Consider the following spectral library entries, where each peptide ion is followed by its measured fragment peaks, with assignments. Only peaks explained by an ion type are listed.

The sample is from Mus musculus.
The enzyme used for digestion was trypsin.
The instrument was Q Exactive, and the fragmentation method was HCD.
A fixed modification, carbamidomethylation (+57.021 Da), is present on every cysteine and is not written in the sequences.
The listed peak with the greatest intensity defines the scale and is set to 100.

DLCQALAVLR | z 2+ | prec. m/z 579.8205
84.045, 12 = immonium Q-NH3
86.097, 100 = immonium L/I
101.072, 8 = immonium Q
133.044, 20 = immonium C(cam)
175.119, 13 = y1
185.165, 7 = internal-VL-CO
201.124, 32 = a2
213.160, 6 = internal-VL
229.118, 12 = b2
288.206, 7 = y2
389.150, 6 = b3
458.311, 11 = y4
642.430, 10 = y6
770.490, 10 = y7
930.521, 12 = y8
Reliability: 0.99

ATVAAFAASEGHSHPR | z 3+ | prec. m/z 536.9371
120.081, 68 = immonium F
143.118, 31 = internal-VA-CO
145.097, 46 = a2
155.082, 27 = b2-H2O
171.113, 38 = internal-VA
173.092, 59 = b2
173.129, 37 = internal-TV-CO
175.119, 42 = y1
191.118, 30 = internal-AF-CO
201.124, 28 = internal-TV
219.113, 42 = internal-AF
242.150, 38 = internal-VAA
254.151, 100 = b3-H2O
272.173, 78 = y2
290.150, 59 = internal-AAF
343.199, 20 = b4
361.187, 22 = internal-AAFA
409.231, 20 = y3
453.713, 22 = y8^2
489.233, 46 = y9^2
496.266, 29 = y4
524.751, 70 = y10^2
598.286, 69 = y11^2
633.320, 17 = y5
633.803, 80 = y12^2
669.322, 90 = b14^2
690.346, 46 = y6
718.857, 37 = y14^2
819.386, 20 = y7
906.417, 54 = y8
977.458, 51 = y9
1048.495, 37 = y10
Reliability: 0.99